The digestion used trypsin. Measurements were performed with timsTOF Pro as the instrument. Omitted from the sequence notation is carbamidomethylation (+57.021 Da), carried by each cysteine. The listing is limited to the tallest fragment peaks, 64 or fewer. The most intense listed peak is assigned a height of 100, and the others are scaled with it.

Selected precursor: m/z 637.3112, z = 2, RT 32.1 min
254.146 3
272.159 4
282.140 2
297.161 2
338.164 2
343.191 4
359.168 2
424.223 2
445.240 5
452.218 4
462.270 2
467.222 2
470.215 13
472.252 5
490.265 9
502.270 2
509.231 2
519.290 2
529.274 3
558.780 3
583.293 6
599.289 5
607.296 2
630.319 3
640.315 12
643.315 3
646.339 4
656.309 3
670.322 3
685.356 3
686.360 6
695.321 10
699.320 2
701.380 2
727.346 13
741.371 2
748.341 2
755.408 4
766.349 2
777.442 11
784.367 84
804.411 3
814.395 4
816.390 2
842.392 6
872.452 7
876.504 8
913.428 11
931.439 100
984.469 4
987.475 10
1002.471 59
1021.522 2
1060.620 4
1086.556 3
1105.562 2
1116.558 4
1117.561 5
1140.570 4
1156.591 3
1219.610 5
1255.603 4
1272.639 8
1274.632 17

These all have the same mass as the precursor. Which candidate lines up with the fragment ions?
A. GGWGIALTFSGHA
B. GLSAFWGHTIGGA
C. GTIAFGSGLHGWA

C - GTIAFGSGLHGWA. The b and y ions that match come to 0 for A, 0 for B and 11 for C.

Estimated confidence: near certain, 99%
Annotated peaks:
mz,ion
254.146,b3-H2O
272.159,b3
343.191,b4
462.270,a5
470.215,y4
472.252,b5-H2O
490.265,b5
529.274,b6-H2O
583.293,y5
640.315,y6
727.346,y7
766.349,y8-H2O
784.367,y8
804.411,b9
913.428,y9-H2O
931.439,y9
984.469,y10-H2O
1002.471,y10